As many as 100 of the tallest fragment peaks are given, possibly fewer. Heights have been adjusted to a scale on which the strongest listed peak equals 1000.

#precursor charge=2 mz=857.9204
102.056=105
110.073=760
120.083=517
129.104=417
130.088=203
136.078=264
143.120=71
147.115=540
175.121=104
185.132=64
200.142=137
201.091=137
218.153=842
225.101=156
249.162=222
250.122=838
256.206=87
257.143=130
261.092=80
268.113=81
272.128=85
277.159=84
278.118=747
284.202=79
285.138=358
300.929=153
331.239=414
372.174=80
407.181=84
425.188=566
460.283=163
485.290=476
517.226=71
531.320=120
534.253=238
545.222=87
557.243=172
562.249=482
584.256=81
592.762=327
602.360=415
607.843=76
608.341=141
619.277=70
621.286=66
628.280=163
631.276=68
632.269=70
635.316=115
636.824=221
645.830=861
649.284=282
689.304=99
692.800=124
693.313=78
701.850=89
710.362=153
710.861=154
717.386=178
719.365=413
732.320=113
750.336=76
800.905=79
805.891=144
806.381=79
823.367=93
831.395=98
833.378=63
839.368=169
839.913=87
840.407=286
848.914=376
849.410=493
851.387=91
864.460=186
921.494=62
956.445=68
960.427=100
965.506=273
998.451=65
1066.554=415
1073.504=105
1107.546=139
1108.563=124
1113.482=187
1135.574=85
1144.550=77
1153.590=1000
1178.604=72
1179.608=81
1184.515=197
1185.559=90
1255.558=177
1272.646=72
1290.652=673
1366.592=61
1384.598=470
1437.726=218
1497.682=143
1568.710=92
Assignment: NYFHSTTFDAAEIAK, probability 0.99
Modified residues: none; Molecular formula: C78H111N19O25; Monoisotopic mass: 1713.7999 Da; Matched intensity: 82%; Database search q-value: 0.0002; Protein: Ribonuclease Z (rnz, A0A2R8A0D5); Protein positions: 245-259; Species: Carnobacterium divergens; Order taken from the database: none
Interpreted peaks: E immonium at 102.056 | H immonium at 110.073 | F immonium at 120.083 | y1-H2O+ at 129.104 | y1-NH3+ at 130.088 | Y immonium at 136.078 | y1+ at 147.115 | internal IA at 185.132 | y2-H2O+ at 200.142 | internal AE at 201.091 | y2+ at 218.153 | internal HS at 225.101 | a2+ at 250.122 | internal FH-CO at 257.143 | b2-NH3+ at 261.092 | internal AAE at 272.128 | b2+ at 278.118 | internal FH at 285.138 | y3+ at 331.239 | internal FHS at 372.174 | b3-H2O+ at 407.181 | b3+ at 425.188 | y4+ at 460.283 | y5+ at 531.320 | a4+ at 534.253 | b4-NH3+ at 545.222 | b9++ at 557.243 | b4+ at 562.249 | b10-NH3++ at 584.256 | b10++ at 592.762 | y6+ at 602.360 | b11-H2O++ at 619.277 | a5+ at 621.286 | b11++ at 628.280 | b5-H2O+ at 631.276 | y12-H2O++ at 636.824 | y12++ at 645.830 | b5+ at 649.284 | b12++ at 692.800 | y13-H2O++ at 710.362 | y13-H2O++ 13C at 710.861 | y7+ at 717.386 | y13++ at 719.365 | b6-H2O+ at 732.320 | b6+ at 750.336 | y14++ at 800.905 | b7-H2O+ at 833.378 | parent-H2O++ at 848.914 | parent-NH3++ at 849.410 | b7+ at 851.387 | y8+ at 864.460 | y9+ at 965.506 | b8+ at 998.451 | y10+ at 1066.554 | b9+ at 1113.482 | y11-H2O+ at 1135.574 | y11+ at 1153.590 | b10+ at 1184.515 | b11+ at 1255.558 | y12-H2O+ at 1272.646 | y12+ at 1290.652 | b12-H2O+ at 1366.592 | b12+ at 1384.598 | y13+ at 1437.726 | b13+ at 1497.682 | b14+ at 1568.710

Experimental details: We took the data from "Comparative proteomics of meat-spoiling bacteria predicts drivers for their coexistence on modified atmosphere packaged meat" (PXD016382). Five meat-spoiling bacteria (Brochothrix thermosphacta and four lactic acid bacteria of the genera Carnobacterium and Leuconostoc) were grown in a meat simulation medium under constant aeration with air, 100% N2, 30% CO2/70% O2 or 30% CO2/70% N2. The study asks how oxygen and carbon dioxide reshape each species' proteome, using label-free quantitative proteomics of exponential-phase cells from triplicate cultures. Conditions of this sample: material: bacterial cells; medium: meat simulation medium; time: exponential growth phase. Digested with trypsin. Spectra were acquired by HCD fragmentation; the instrument was Q Exactive HF-X.